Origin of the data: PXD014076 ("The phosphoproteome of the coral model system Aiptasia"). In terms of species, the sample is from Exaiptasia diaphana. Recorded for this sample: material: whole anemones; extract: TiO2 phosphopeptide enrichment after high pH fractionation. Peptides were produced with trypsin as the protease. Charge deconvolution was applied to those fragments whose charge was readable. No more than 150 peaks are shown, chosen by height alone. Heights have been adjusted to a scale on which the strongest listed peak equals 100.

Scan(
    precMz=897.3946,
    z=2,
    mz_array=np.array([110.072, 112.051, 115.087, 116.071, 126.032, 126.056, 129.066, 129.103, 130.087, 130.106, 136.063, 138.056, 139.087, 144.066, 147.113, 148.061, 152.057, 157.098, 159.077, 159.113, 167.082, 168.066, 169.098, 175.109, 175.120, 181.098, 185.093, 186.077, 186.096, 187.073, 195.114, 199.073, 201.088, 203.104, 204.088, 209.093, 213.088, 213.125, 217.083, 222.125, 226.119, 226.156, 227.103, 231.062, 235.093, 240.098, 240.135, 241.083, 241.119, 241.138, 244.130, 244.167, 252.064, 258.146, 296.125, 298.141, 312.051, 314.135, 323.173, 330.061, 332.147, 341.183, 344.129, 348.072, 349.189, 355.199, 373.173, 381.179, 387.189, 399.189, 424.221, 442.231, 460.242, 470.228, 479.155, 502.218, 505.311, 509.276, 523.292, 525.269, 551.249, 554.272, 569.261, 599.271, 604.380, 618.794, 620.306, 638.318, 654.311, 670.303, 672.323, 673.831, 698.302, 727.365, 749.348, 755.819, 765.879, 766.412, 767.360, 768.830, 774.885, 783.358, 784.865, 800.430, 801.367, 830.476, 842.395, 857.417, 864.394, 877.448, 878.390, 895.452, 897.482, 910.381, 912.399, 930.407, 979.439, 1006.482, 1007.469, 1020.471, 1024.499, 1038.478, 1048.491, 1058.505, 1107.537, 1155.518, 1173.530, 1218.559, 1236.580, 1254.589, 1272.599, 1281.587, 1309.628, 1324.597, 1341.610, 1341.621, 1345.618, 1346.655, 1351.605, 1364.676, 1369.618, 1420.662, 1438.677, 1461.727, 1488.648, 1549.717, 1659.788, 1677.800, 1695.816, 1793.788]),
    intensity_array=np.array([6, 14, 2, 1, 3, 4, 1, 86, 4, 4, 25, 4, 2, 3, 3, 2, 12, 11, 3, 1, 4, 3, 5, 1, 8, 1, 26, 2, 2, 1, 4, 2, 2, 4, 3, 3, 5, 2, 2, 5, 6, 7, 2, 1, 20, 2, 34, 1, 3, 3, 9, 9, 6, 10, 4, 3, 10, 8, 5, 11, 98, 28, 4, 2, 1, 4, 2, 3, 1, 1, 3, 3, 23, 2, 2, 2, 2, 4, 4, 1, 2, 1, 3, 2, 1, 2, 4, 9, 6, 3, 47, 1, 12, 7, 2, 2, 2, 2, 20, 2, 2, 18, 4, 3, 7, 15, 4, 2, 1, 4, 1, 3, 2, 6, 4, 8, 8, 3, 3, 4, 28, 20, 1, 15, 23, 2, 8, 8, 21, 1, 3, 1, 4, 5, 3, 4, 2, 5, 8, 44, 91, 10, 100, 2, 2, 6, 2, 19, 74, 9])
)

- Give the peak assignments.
  148.06 is y1 | 235.09 is y2 | 332.15 is y3 | 460.24 is y4 | 672.32 is y6 | 801.37 is y7 | 930.41 is y8 | 1058.51 is y9 | 1173.53 is y10 | 1272.60 is y11 | 768.83 is y13²⁺ | 258.15 is b2 | 355.20 is b3 | 864.39 is b7 | 217.08 is y2-H2O | 314.14 is y3-H2O | 442.23 is y4-H2O | 654.31 is y6-H2O | 783.36 is y7-H2O | 912.40 is y8-H2O | 1155.52 is y10-H2O | 1254.59 is y11-H2O | 1341.62 is y12-H3PO4 | 1438.68 is y13-H3PO4 | 240.14 is b2-H2O | 241.12 is b2-NH3 | 424.22 is b4-H3PO4 | 523.29 is b5-H3PO4 | 638.32 is b6-H3PO4 | 766.41 is b7-H3PO4 | 895.45 is b8-H3PO4 | 1024.50 is b9-H3PO4 | 1236.58 is b11-H3PO4 | 618.79 is b11-H3PO4²⁺ | 1364.68 is b12-H3PO4 | 1461.73 is b13-H3PO4 | 774.89 is b14-H3PO4²⁺ | 1793.79 is precursor | 157.10 is int PS-CO | 167.08 is int PS-H2O | 185.09 is int PS | 209.09 is int EP-H2O | 213.09 is int PD | 226.16 is int KP | 227.10 is int EP | 244.13 is int DK | 341.18 is int PDK | 373.17 is int DKE | 387.19 is int KEE | 470.23 is int EPDK | 479.16 is int PS[+79.9663]VD | 502.22 is int DKEE | 525.27 is int PDKPS | 186.10 is int PS isotope | 241.14 is b2-H2O isotope

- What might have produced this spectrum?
  KEPS[+79.9663]VDKEEPDKPSE (0.99)